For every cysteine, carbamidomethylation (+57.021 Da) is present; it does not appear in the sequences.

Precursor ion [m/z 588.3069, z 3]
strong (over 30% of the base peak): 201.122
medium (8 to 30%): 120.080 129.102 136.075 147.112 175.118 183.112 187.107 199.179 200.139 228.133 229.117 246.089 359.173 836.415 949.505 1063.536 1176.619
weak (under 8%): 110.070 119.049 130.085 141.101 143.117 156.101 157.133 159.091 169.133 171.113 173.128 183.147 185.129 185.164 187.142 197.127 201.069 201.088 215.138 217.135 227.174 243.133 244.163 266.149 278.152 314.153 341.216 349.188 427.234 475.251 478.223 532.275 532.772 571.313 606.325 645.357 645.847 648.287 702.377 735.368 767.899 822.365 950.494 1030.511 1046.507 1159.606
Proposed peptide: DLMNLLNLTEKEAMK [near certain]
Theoretical neutral mass: 1761.9005 Da
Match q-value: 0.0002
Measured neutral mass: 1761.899 Da
Residues whose order the peaks leave open: D1-L2, K11-E12
Fragment matches:
- y1-H2O, 129.102
- y1-NH3, 130.085
- y1, 147.112
- int LT-CO, 187.142
- int LT-H2O, 197.127
- int LL-CO, 199.179
- int NL-CO, 200.139
- int EA, 201.088
- a2, 201.122
- int LT, 215.138
- int LL, 227.174
- int NL, 228.133
- b2, 229.117
- int MN, 246.089
- y2, 278.152
- int NLL, 341.216
- y3, 349.188
- int LMN, 359.173
- y8++, 475.251
- y9++, 532.275
- y9++ isotope, 532.772
- y5, 606.325
- y11++, 645.357
- y12++, 702.377
- y6, 735.368
- y13++, 767.899
- y7, 836.415
- y8, 949.505
- y9-NH3, 1046.507
- y9, 1063.536
- y10-NH3, 1159.606
- y10, 1176.619

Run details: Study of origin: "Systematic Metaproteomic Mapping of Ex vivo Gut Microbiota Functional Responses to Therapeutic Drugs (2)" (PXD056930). Sample details: organism: human gut metagenome; material: feces (ex vivo cultured gut microbiota). For digestion, trypsin was used. The spectra come from Orbitrap Exploris 480, and fragmentation was by HCD.